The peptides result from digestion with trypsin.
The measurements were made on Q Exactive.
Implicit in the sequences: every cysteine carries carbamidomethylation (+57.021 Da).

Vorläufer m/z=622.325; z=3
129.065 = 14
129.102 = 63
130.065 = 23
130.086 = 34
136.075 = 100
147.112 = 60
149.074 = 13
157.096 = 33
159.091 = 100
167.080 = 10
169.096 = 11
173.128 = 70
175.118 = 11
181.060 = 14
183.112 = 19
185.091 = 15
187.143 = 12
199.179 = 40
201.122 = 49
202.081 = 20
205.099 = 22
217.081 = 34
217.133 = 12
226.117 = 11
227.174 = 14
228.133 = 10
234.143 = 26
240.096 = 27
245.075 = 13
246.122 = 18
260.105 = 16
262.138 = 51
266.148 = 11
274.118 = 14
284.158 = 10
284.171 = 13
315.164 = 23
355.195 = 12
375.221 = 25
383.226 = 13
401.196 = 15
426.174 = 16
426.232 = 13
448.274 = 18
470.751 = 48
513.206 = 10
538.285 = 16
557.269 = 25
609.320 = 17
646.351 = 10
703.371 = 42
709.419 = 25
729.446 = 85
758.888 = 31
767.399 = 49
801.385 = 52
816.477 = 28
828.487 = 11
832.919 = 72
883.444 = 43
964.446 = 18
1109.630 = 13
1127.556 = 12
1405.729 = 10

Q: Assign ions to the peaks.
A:
147.112 → y1
262.138 → y2
375.221 → y3
538.285 → y4
609.320 → y5
646.351 → y11^2
1405.729 → y12
703.371 → y12^2
767.399 → y13^2
832.919 → y14^2
883.444 → y15^2
201.122 → b2
801.385 → b7
129.102 → y1-18
130.086 → y1-17
758.888 → y13-17^2
183.112 → b2-18
173.128 → a2
228.133 → NL internal
260.105 → MQ internal
136.075 → immonium Y

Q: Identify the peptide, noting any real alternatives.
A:
1) VTMQNLNDRLAAYLDK	confident

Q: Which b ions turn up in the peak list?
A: b2 and b7.

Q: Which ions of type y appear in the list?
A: y1, y2, y3, y4, y5, y11, y12, y13, y14 and y15.